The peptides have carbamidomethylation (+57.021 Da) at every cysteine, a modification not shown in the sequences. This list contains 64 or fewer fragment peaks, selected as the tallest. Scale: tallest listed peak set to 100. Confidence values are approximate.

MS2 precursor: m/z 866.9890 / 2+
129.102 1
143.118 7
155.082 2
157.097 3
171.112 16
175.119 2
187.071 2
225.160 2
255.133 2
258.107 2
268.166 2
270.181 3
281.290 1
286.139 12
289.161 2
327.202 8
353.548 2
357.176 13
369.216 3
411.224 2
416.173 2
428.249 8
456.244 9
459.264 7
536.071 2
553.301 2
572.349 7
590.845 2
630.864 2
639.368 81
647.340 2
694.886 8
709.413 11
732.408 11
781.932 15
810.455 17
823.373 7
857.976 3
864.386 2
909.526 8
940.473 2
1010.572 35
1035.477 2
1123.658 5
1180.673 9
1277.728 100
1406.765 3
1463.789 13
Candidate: AVVGEPGITVTHLAVNR, 99%
Modifications: none
Elemental formula: C76H129N23O23
Calculated mass: 1731.9632 Da
Error: +0.2 ppm
Intensity explained: 90%
Backbone bonds with an ion: 14 of 16
Source protein: Transketolase (TKT, P29401)
Observed mass: 1731.963 Da
Residues whose order the peaks leave open: A1-V2, A14-V15
Peaks accounted for: y1 (175.12) | y2 (289.16) | y4 (459.26) | y5 (572.35) | y6 (709.41) | y7 (810.46) | y8 (909.53) | y9 (1010.57) | y10 (1123.66) | y11 (1180.67) | y11^2 (590.85) | y12 (1277.73) | y12^2 (639.37) | y13 (1406.77) | y14 (1463.79) | y14^2 (732.41) | y15^2 (781.93) | b2 (171.11) | b3 (270.18) | b4 (327.20) | b5 (456.24) | b6 (553.30) | y12-NH3^2 (630.86) | y13-H2O^2 (694.89) | a2 (143.12) | a5 (428.25) | prec-H2O^2 (857.98) | internal VG-CO (129.10) | internal PG (155.08) | internal VG (157.10) | internal GE (187.07) | internal PGI (268.17) | internal VGE (286.14)

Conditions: organism=Homo sapiens. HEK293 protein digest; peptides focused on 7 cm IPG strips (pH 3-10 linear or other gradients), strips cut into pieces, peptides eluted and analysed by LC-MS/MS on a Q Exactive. Experimental condition: run type: fraction series; strain: HEK293; material: cells; fraction: 16. The fragmentation method was HCD.